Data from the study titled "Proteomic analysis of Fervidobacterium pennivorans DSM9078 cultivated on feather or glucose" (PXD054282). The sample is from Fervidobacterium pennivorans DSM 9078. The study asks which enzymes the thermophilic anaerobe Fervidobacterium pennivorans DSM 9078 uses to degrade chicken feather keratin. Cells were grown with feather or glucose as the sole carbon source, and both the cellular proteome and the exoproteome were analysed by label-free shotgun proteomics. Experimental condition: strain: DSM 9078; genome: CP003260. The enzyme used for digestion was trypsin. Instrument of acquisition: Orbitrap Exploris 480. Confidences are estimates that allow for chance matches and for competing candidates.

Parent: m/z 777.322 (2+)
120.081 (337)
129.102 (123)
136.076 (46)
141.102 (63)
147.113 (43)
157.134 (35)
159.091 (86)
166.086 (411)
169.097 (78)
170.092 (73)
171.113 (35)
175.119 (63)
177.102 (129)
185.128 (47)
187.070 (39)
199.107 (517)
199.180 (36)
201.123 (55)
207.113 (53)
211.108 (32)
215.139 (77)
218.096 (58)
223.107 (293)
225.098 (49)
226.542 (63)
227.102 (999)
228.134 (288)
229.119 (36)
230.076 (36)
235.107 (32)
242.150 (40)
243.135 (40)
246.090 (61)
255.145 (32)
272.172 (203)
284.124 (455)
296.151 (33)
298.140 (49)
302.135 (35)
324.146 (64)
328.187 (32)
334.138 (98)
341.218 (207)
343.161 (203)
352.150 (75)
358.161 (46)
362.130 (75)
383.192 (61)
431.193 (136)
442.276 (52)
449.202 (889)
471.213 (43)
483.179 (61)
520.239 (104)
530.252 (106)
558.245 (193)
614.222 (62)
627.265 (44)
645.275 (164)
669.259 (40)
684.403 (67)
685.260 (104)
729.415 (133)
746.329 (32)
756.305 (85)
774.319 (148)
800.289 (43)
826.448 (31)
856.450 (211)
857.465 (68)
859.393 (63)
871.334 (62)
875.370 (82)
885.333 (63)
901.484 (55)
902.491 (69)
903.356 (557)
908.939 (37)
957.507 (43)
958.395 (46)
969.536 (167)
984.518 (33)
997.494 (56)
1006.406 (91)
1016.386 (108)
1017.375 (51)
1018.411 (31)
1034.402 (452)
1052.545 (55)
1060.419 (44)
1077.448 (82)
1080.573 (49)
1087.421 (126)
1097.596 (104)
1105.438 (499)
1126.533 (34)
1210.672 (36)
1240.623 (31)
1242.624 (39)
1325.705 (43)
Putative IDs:
1) SFWHSEEMAPEGF	secure, 99%
PTMs: none; Formula: C71H92N16O22S; Calculated monoisotopic mass: 1552.6293 Da; Share of listed intensity explained: 64%; Backbone bonds with an ion: 10 of 12; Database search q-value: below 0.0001; From protein: ABC-type dipeptide transport system, periplasmic component (Ferpe_1462, H9UDD8); Protein positions: 508-520; Protein's organism: Fervidobacterium pennivorans; Measured neutral mass: 1552.629 Da; Peptide ends: one end was not made by the enzyme; Stretches of unproven order: S1-F2, W3-H4
Interpreted peaks: 166.086 (y1), 223.107 (y2), 352.150 (y3), 449.202 (y4), 520.239 (y5), 235.107 (b2), 558.245 (b4), 645.275 (b5), 774.319 (b6), 903.356 (b7), 1034.402 (b8), 1105.438 (b9), 334.138 (y3-H2O), 431.193 (y4-H2O), 627.265 (b5-H2O), 756.305 (b6-H2O), 1016.386 (b8-H2O), 1087.421 (b9-H2O), 207.113 (a2), 530.252 (a4), 746.329 (a6), 875.370 (a7), 1006.406 (a8), 1077.448 (a9), 141.102 (internal AP-CO), 169.097 (internal AP), 187.070 (internal EG), 199.107 (internal PE-CO), 225.098 (internal HS), 227.102 (internal PE), 284.124 (internal PEG), 296.151 (internal WH-CO), 298.140 (internal APE), 324.146 (internal WH), 471.213 (internal FWH), 483.179 (internal HSEE), 120.081 (imm(F)), 159.091 (imm(W))